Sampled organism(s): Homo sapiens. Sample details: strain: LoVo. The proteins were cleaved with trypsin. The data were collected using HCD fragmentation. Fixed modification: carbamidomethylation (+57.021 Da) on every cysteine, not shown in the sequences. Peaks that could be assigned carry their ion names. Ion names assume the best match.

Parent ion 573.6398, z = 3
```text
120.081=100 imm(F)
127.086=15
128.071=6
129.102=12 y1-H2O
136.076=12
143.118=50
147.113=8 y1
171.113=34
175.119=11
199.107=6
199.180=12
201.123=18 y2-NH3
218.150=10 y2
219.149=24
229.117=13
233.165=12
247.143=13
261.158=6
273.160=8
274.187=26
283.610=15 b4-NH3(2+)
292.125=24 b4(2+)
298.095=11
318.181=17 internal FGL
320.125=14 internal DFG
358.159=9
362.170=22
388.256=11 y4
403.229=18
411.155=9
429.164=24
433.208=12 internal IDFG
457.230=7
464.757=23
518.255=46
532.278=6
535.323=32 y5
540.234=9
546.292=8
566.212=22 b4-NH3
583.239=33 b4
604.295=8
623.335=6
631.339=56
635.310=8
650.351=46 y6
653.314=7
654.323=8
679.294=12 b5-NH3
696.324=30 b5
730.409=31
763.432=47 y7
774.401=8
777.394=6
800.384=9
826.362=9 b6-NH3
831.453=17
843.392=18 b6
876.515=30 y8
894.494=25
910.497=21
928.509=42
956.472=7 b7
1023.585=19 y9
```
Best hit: [+43.0058]-HCNKLFLIDFGLAK, 95%
Modified residues: carbamylation on the N-terminus
Formula: C79H123N21O20S
Calculated mass: 1717.8974 Da
Mass error: +0.1 ppm
Cleavages seen: 9 of 13